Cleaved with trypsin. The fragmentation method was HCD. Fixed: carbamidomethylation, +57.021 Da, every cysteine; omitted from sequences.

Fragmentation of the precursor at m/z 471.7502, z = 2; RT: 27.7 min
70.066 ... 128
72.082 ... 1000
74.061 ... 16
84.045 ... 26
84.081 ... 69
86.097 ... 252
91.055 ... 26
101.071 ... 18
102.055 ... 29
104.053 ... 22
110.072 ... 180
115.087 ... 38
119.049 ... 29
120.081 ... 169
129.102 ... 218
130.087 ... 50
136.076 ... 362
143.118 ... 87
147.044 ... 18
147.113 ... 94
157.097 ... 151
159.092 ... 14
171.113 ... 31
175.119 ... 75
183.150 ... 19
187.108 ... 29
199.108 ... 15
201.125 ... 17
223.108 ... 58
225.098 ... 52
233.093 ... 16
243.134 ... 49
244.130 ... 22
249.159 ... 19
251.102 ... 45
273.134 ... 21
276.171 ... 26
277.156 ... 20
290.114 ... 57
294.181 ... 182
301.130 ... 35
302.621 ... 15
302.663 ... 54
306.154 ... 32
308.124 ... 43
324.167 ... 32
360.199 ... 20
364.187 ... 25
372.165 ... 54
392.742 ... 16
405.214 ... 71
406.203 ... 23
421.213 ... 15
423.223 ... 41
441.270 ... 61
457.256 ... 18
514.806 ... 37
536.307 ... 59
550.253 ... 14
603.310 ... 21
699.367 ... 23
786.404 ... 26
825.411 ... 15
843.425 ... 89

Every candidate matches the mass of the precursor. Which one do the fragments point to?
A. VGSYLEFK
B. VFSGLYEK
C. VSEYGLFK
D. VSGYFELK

A, that is, VGSYLEFK. The matched b and y ions number 9 for A, 2 for B, 4 for C and 6 for D.

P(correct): 0.99
Peak assignments: {"147.113": "y1", "294.181": "y2", "423.223": "y3", "536.307": "y4", "699.367": "y5", "786.404": "y6", "843.425": "y7", "157.097": "b2", "244.130": "b3", "130.087": "y1-17", "276.171": "y2-18", "277.156": "y2-17", "405.214": "y3-18", "825.411": "y7-18", "129.102": "a2", "223.108": "internal-SY-28", "233.093": "internal-SY-18", "243.134": "internal-LE", "251.102": "internal-SY", "290.114": "internal-GSY-18", "308.124": "internal-GSY", "364.187": "internal-SYL", "72.082": "imm V", "84.045": "imm E-18", "84.081": "imm K-17", "86.097": "imm L/I", "102.055": "imm E", "120.081": "imm F", "136.076": "imm Y"}